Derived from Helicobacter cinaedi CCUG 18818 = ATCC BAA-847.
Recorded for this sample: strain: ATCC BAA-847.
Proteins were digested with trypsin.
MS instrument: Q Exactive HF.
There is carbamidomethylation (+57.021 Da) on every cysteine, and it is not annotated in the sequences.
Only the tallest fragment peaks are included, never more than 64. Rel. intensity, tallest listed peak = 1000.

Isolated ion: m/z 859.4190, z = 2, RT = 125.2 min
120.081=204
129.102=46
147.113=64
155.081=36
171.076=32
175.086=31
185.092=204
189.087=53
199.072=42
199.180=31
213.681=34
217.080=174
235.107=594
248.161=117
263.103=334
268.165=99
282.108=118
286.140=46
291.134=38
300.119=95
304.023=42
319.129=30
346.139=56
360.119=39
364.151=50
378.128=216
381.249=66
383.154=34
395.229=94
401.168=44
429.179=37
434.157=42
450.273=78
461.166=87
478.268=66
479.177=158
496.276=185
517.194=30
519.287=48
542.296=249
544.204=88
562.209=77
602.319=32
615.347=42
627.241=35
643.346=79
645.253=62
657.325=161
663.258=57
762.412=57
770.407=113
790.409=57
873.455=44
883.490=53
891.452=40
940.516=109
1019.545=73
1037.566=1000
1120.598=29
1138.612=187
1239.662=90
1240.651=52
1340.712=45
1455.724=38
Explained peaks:
147.113	y1 +K
248.161	y2 +T
395.229	y3 +F
542.296	y4 +F
657.325	y5 +D
770.407	y6 +L
883.490	y7 +L
940.516	y8 +G
1037.566	y9 +P
519.287	y9(2+)
1138.612	y10 +T
1239.662	y11 +T
1340.712	y12 +T
1455.724	y13 +D
263.103	b2 +DF
378.128	b3 +D
479.177	b4 +T
129.102	y1-18
1120.598	y10-18
360.119	b3-18
461.166	b4-18
562.209	b5-18
663.258	b6-18
235.107	a2
155.081	int. PG
189.087	int. DT-28
199.072	int. DT-18
217.080	int. DT
268.165	int. PGL
346.139	int. FDT-18
364.151	int. FDT
381.249	int. PGLL
496.276	int. PGLLD
643.346	int. PGLLDF
120.081	F immonium
Match: DFDTTTPGLLDFFTK (prob. 99%)
Theoretical neutral mass: 1716.8247 Da
Error: -0.7 ppm
Intensity explained: 76%
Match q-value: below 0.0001
Residues whose order the peaks leave open: D1-F2